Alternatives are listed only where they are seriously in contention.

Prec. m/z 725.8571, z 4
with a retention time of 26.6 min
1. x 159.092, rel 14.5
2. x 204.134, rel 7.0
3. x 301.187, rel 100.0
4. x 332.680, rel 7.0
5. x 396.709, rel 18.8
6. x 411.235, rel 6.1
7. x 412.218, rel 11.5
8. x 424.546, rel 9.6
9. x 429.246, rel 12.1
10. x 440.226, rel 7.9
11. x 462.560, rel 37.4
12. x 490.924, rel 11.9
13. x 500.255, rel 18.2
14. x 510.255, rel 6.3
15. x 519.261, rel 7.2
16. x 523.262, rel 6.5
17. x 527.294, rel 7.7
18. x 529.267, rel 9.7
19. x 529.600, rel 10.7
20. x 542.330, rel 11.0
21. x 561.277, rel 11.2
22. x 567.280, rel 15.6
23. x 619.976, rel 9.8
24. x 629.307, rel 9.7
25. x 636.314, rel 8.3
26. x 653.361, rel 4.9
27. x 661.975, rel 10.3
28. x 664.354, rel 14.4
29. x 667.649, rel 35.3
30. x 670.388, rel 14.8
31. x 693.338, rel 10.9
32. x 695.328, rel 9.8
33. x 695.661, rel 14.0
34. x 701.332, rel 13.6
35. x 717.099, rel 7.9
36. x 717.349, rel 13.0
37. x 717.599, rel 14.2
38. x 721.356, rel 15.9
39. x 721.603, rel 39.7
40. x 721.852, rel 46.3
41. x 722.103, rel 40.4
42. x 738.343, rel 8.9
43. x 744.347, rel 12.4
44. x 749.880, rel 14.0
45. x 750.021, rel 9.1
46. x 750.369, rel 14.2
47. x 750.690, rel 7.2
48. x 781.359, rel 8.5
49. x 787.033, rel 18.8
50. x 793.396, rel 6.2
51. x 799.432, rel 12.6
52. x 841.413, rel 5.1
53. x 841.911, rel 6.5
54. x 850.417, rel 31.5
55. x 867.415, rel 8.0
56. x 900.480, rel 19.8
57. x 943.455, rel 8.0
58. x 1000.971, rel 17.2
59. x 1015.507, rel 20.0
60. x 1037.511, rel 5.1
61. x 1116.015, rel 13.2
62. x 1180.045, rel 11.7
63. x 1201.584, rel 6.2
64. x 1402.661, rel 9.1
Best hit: RQLEHQSSAPHNISNWDTEQIQPGK
Assignment confidence: very high
Modifications: none
Error: +1.1 ppm
Intensity explained: 84%
Bond coverage: 18 of 24
Precursor neutral mass: 2899.399 Da
Stretches of unproven order: R1-E4, S8-A9, P10-H11, G24-K25
Annotated peaks:
1. x 159.092, rel 14.5, assignment imm. W
2. x 204.134, rel 7.0, assignment y_2
3. x 301.187, rel 100.0, assignment y_3
4. x 332.680, rel 7.0, assignment b_5^2
5. x 396.709, rel 18.8, assignment b_6^2
6. x 411.235, rel 6.1, assignment y_4-18
7. x 412.218, rel 11.5, assignment y_4-17
8. x 424.546, rel 9.6, assignment b_11^3
9. x 429.246, rel 12.1, assignment y_4
10. x 440.226, rel 7.9, assignment b_7^2
11. x 462.560, rel 37.4, assignment b_12^3
12. x 490.924, rel 11.9, assignment ?
13. x 500.255, rel 18.2, assignment b_13^3
14. x 510.255, rel 6.3, assignment b_9-18^2
15. x 519.261, rel 7.2, assignment b_9^2
16. x 523.262, rel 6.5, assignment ?
17. x 527.294, rel 7.7, assignment b_4
18. x 529.267, rel 9.7, assignment b_14^3
19. x 529.600, rel 10.7, assignment b_14^3 M+1
20. x 542.330, rel 11.0, assignment y_5
21. x 561.277, rel 11.2, assignment ?
22. x 567.280, rel 15.6, assignment b_15^3
23. x 619.976, rel 9.8, assignment ?
24. x 629.307, rel 9.7, assignment b_16^3
25. x 636.314, rel 8.3, assignment b_11^2
26. x 653.361, rel 4.9, assignment y_6-17
27. x 661.975, rel 10.3, assignment ?
28. x 664.354, rel 14.4, assignment b_5
29. x 667.649, rel 35.3, assignment b_17^3
30. x 670.388, rel 14.8, assignment y_6
31. x 693.338, rel 10.9, assignment b_12^2
32. x 695.328, rel 9.8, assignment ?
33. x 695.661, rel 14.0, assignment ?
34. x 701.332, rel 13.6, assignment b_18^3
35. x 717.099, rel 7.9, assignment ?
36. x 717.349, rel 13.0, assignment ?
37. x 717.599, rel 14.2, assignment ?
38. x 721.356, rel 15.9, assignment parent-18^4
39. x 721.603, rel 39.7, assignment parent-17^4
40. x 721.852, rel 46.3, assignment parent-17^4 M+1
41. x 722.103, rel 40.4, assignment parent-17^4 M+2
42. x 738.343, rel 8.9, assignment ?
43. x 744.347, rel 12.4, assignment b_19^3
44. x 749.880, rel 14.0, assignment b_13^2
45. x 750.021, rel 9.1, assignment ?
46. x 750.369, rel 14.2, assignment ?
47. x 750.690, rel 7.2, assignment ?
48. x 781.359, rel 8.5, assignment ?
49. x 787.033, rel 18.8, assignment b_20^3
50. x 793.396, rel 6.2, assignment b_14^2
51. x 799.432, rel 12.6, assignment y_7
52. x 841.413, rel 5.1, assignment b_15-18^2
53. x 841.911, rel 6.5, assignment b_15-17^2
54. x 850.417, rel 31.5, assignment b_15^2
55. x 867.415, rel 8.0, assignment b_22^3
56. x 900.480, rel 19.8, assignment y_8
57. x 943.455, rel 8.0, assignment b_16^2
58. x 1000.971, rel 17.2, assignment b_17^2
59. x 1015.507, rel 20.0, assignment y_9
60. x 1037.511, rel 5.1, assignment b_9
61. x 1116.015, rel 13.2, assignment b_19^2
62. x 1180.045, rel 11.7, assignment b_20^2
63. x 1201.584, rel 6.2, assignment y_10
64. x 1402.661, rel 9.1, assignment y_12

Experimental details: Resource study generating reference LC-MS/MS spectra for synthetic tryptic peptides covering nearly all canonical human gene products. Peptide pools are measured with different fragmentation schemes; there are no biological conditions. Sample conditions: run type: standard. These are HCD spectra. Sample: chemically synthesised peptides.